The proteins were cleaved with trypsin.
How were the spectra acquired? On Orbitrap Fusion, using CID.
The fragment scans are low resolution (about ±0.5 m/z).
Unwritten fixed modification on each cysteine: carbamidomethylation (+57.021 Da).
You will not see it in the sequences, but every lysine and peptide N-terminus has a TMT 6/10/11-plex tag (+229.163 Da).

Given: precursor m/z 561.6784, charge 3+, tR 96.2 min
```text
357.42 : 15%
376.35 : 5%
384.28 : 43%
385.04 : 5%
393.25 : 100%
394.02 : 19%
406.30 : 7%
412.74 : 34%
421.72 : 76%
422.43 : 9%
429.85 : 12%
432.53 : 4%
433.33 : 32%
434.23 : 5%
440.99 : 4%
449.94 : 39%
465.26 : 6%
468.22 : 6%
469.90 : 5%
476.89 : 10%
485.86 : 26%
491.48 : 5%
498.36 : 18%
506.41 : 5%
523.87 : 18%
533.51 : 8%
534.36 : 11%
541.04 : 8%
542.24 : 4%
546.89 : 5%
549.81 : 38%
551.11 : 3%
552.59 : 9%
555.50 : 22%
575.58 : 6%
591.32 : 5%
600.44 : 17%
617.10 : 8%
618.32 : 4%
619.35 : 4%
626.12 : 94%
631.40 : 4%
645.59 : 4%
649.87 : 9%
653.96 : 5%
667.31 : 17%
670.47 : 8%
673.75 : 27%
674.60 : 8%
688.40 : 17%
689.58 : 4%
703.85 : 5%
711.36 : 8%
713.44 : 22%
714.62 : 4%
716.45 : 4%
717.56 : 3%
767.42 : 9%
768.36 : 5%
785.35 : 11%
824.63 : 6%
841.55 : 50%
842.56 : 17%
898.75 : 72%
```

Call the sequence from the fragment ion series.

The neutral mass of the precursor (m/z 561.6784, 3+) is 1682.013 Da.

Stepping through the y ions from the C-terminus, beginning from water plus a proton (19.018):
y1 376.35: +357.33 = K(+229.16)
y2 433.33: +56.98 = G
y3 534.36: +101.03 = T
y4 591.32: +56.96 = G
y5 688.40: +97.08 = P
y6 785.35: +96.95 = P
From the last y ion up to MH+: 897.67 = a gap that this step does not resolve

b ions in order from the N-terminus, measured from a proton (1.007):
b? 600.44: +599.43 = a gap that this step does not resolve
b? 713.44: +113.00 = L/I
b? 841.55: +128.11 = Q

Between the cleavages of b 841.55 and y 785.35, by the precursor mass: 57.13 = G

The steps fix {599.43}LQGPPGTGK, where a mass stands for residues that they leave open. Leu and Ile weigh the same, so both are written L.

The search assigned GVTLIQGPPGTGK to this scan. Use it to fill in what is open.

(+229.16)-GVTL weighs 599.385, for the gap of 599.43.
Whole peptide: calculated 1682.013 Da, measured 1682.013.

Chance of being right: 99%
Identified fragments: b5++ (357.42) | y1+ (376.35) | y6++ (393.25) | y7++ (421.72) | y2+ (433.33) | y2+ isotope (434.23) | b7++ (449.94) | y8-H2O++ (476.89) | y8++ (485.86) | b8++ (498.36) | y3+ (534.36) | b9++ (546.89) | y4+ (591.32) | b4+ (600.44) | b11-H2O++ (617.10) | b11++ (626.12) | y11++ (649.87) | y5+ (688.40) | y5+ isotope (689.58) | b5+ (713.44) | b5+ isotope (714.62) | y6+ (785.35) | b6+ (841.55)